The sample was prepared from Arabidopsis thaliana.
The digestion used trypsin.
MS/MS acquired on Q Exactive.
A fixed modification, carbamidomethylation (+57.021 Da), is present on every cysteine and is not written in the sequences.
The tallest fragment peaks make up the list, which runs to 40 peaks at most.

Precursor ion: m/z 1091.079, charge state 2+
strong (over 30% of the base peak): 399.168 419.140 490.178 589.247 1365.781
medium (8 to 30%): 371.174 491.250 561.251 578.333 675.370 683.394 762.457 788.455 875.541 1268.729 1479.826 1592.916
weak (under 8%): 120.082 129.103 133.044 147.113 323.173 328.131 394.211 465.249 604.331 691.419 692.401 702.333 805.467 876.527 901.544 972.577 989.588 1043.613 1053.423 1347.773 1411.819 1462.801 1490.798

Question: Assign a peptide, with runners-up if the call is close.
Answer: (-17.03)-QFCAVINPPQAAILAIGSAEK - confident, 99%

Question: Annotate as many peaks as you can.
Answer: 120.082 -> immonium F | 129.103 -> y1-H2O | 133.044 -> immonium C(cam) | 147.113 -> y1 | 323.173 -> internal-PPQ | 394.211 -> internal-PPQA | 419.140 -> b3 | 465.249 -> internal-PPQAA | 490.178 -> b4 | 491.250 -> y5 | 561.251 -> a5 | 578.333 -> internal-PPQAAI | 589.247 -> b5 | 604.331 -> y6 | 675.370 -> y7 | 683.394 -> y14++ | 702.333 -> b6 | 788.455 -> y8 | 901.544 -> y9 | 972.577 -> y10 | 1043.613 -> y11 | 1268.729 -> y13 | 1347.773 -> y14-H2O | 1365.781 -> y14 | 1462.801 -> y15-NH3 | 1479.826 -> y15 | 1592.916 -> y16

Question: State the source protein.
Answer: Dihydrolipoyllysine-residue acetyltransferase component 2 of pyruvate dehydrogenase complex, mitochondrial (At3g13930, Q8RWN9), residues 467 to 487; number of other genes with the same peptide: 4.